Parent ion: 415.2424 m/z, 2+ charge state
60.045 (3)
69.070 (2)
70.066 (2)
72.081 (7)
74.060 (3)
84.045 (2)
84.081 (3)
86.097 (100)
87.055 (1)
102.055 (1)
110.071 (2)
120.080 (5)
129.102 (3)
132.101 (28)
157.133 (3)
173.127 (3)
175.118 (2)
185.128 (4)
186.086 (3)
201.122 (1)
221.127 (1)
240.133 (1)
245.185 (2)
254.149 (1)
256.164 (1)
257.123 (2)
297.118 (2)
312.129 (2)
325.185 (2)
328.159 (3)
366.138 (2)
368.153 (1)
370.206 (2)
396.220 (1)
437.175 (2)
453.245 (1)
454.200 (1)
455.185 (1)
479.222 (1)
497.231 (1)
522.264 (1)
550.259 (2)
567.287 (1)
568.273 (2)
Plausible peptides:
#1 IAANAGSIL - confident, 99%
PTMs: none; Molecular formula: C36H64N10O12; Error: -0.3 ppm; Protein match: 60S ribosomal protein L23 (rpl14, B7GDH3); Position in protein: 135-143; Organism: Phaeodactylum tricornutum; Neutral mass: 828.470 Da
Peak assignments:
y1: 132.101
y2: 245.185
b2: 185.128
b3: 256.164
b4: 370.206
b7-H2O: 567.287
b7-NH3: 568.273
a2: 157.133
int. SI-CO: 173.127
int. AN: 186.086
int. SI: 201.122
int. AAN: 257.123
int. AANA: 328.159
imm S: 60.045
imm L/I: 86.097
imm N: 87.055

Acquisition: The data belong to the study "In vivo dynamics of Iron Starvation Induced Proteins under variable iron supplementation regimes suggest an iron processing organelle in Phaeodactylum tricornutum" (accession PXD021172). The material is from Phaeodactylum tricornutum. Experimental condition: material: cells. Peptides were generated by digestion with trypsin. Which instrument? Q Exactive Plus.